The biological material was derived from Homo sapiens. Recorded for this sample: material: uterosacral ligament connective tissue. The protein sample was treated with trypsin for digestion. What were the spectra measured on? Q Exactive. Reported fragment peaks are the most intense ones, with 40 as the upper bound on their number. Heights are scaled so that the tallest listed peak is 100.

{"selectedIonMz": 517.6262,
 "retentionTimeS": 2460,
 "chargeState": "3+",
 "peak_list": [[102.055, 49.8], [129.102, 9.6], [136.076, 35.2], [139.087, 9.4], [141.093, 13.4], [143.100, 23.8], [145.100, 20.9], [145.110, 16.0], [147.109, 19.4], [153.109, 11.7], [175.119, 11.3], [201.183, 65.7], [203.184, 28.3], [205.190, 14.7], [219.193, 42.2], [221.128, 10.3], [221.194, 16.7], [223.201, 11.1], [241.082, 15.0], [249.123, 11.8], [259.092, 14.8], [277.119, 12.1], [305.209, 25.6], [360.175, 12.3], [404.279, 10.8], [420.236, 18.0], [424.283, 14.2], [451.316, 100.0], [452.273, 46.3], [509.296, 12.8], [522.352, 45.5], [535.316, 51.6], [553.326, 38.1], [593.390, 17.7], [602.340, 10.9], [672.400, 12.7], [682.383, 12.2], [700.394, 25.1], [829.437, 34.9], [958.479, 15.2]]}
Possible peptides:
  (itraq8)-FTFEEAAK(itraq8) - 0.99
Monoisotopic mass: 1549.8602 Da
Precursor error: -2.2 ppm
Share of listed intensity explained: 52%
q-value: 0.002
Species: Homo sapiens
Precursor neutral mass: 1549.857 Da
Order not shown by the fragments: F1-T2
Assigned peaks: 102.055 [E immonium], 221.128 [int. TF-CO], 241.082 [int. EE-H2O], 249.123 [int. TF], 259.092 [int. EE], 277.119 [int. FE], 305.209 [whole tag], 424.283 [a1], 451.316 [y1], 522.352 [y2], 535.316 [b2-H2O], 553.326 [b2], 593.390 [y3], 672.400 [a3], 682.383 [b3-H2O], 700.394 [b3], 829.437 [b4], 958.479 [b5]